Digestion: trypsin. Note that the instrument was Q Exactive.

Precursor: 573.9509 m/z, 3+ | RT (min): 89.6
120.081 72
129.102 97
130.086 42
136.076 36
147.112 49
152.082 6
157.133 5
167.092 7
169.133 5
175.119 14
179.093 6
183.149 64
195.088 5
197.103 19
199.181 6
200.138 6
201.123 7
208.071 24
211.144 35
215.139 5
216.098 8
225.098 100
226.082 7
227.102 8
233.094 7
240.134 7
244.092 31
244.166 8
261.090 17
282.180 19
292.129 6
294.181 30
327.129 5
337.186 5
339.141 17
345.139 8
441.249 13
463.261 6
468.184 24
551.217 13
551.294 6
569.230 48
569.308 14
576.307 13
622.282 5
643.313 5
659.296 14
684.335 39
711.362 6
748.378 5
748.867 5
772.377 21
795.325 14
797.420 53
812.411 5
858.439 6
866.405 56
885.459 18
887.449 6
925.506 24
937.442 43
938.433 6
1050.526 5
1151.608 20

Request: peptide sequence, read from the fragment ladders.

Precursor m/z 573.9509, charge 3+, neutral mass 1718.831 Da.

Stepping through the y ions from the C-terminus, beginning from water plus a proton (19.018):
y1 147.112: +128.094 = K
y2 294.181: +147.069 = F
y3 441.249: +147.068 = F
y4 569.308: +128.059 = Q
y5 684.335: +115.027 = D
y6 797.420: +113.085 = L/I
y7 925.506: +128.086 = K
y9 1151.608: +226.102 = maybe E + P; order not shown
Interval from the last y ion to the full peptide (MH+): 568.23 = an unresolved gap

The b series is read from the N-terminus and starts from a proton (1.007):
b2 225.098: +224.091 = maybe H + S; order not shown
b3 339.141: +114.043 = N
b4 468.184: +129.043 = E
b5 569.230: +101.046 = T
b7 795.325: +226.095 = maybe E + P; order not shown

What the steps support is [224.091]NET[226.095]KLDQFFK; they leave the rest open. Each L may be isoleucine.

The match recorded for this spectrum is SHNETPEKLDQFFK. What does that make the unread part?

- SH: calculated 224.091, observed 224.091
- PE: calculated 226.095, observed 226.095
Calculated mass 1718.826 Da; observed 1718.831 Da.

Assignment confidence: 99%
Peak annotations: 120.081 -> immonium F, 129.102 -> y1-H2O, 130.086 -> y1-NH3, 147.112 -> y1, 197.103 -> a2, 216.098 -> internal NE-CO, 225.098 -> b2, 226.082 -> b4-NH3 2+, 227.102 -> internal PE, 244.092 -> internal NE, 294.181 -> y2, 327.129 -> internal NET-H2O, 339.141 -> b3, 345.139 -> internal NET, 441.249 -> y3, 463.261 -> y7 2+, 468.184 -> b4, 551.217 -> b5-H2O, 551.294 -> y4-H2O, 569.230 -> b5, 569.308 -> y4, 576.307 -> y9 2+, 684.335 -> y5, 711.362 -> internal PEKLDQ, 748.378 -> y12 2+, 795.325 -> b7, 797.420 -> y6, 925.506 -> y7, 1151.608 -> y9